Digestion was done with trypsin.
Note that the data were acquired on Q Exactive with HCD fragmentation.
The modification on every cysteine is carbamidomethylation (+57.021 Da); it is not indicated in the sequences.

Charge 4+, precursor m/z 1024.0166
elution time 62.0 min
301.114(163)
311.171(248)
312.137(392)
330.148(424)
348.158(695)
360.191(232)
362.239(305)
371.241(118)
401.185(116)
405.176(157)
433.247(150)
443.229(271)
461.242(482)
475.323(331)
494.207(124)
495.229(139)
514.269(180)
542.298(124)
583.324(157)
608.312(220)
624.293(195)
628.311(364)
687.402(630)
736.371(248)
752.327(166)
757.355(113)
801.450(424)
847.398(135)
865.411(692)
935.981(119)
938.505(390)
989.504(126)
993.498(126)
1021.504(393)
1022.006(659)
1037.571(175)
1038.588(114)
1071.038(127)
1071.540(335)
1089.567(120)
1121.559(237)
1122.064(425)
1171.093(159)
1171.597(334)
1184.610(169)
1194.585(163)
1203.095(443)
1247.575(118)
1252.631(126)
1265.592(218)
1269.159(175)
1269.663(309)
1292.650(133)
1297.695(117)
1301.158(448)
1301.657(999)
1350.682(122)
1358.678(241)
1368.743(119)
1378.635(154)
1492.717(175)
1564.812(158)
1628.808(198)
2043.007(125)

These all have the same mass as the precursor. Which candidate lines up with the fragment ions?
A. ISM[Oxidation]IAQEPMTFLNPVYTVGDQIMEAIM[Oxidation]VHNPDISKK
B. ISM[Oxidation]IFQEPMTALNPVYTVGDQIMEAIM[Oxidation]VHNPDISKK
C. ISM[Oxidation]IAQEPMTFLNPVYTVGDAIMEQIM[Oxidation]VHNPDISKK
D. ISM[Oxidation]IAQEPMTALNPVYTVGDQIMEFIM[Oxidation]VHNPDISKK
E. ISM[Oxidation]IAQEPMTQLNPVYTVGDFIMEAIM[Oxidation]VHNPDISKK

B, namely ISM[Oxidation]IFQEPMTALNPVYTVGDQIMEAIM[Oxidation]VHNPDISKK.

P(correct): 0.90
Fragment ions:
ion	m/z
y23^2+ 13C	1301.657
b3	348.158
b7	865.411
y18^2+ 13C	1022.006
y6	687.402
b4	461.242
y23^2+	1301.158
y21^2+	1203.095
y20^2+ 13C	1122.064
b3-18	330.148
y7	801.450
y18^2+	1021.504
y8	938.505
int. PMTALN	628.311
y21-64^2+ 13C	1171.597
y4	475.323
y23-64^2+ 13C	1269.663
y3	362.239
b4-18	443.229
int. NPV	311.171
b6	736.371
y20^2+	1121.559
int. PVY	360.191
b5	608.312
b11	1265.592
y14	1628.808
int. PMTAL	514.269
y9	1037.571
b13	1492.717
y23-64^2+	1269.159
y10	1184.610
int. GDQ	301.114
y21-17^2+	1194.585
y21-64^2+	1171.093
y14-64	1564.812
int. FQE	405.176
a4	433.247
int. SM[Oxidation]IF	495.229
b7-18	847.398
y23-17^2+	1292.650
y19^2+	1071.038
y18-64^2+	989.504
y22^2+	1252.631
y20-64^2+	1089.567
y12	1368.743
b11-18	1247.575
y11	1297.695
int. PMTA	401.185